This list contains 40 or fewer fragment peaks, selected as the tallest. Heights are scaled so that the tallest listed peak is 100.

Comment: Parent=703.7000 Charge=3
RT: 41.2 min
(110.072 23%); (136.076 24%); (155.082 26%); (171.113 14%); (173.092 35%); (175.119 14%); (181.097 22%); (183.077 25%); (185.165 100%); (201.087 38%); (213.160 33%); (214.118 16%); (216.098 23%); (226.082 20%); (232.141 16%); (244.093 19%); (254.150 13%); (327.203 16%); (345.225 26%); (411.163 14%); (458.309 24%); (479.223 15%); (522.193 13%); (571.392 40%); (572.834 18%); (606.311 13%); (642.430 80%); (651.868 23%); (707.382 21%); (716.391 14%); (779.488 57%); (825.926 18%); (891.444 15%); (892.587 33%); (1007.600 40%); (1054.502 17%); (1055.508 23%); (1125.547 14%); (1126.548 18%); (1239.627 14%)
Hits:
  EAVNTYEGTHDIHALILGR	very likely, 90%
Formula: C92H145N27O30; Calculated monoisotopic mass: 2108.0651 Da; Bond coverage: 12 of 18; Source protein: Glutaryl-CoA dehydrogenase, mitochondrial (GCDH, Q92947); Residues: 408-426; Protein's organism: Homo sapiens; Precursor neutral mass: 2108.078 Da
Assigned peaks: 110.072 = immonium H, 136.076 = immonium Y, 171.113 = int AV, 173.092 = a2, 175.119 = y1, 183.077 = b2-H2O, 201.087 = b2, 214.118 = int VN, 216.098 = int NT, 232.141 = y2, 345.225 = y3, 411.163 = int GTHD, 458.309 = y4, 571.392 = y5, 572.834 = y10++, 642.430 = y6, 651.868 = y12++, 707.382 = y13-H2O++, 716.391 = y13++, 779.488 = y7, 1007.600 = y9

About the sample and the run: The sample was sourced from Homo sapiens. MS/MS fragmentation: HCD.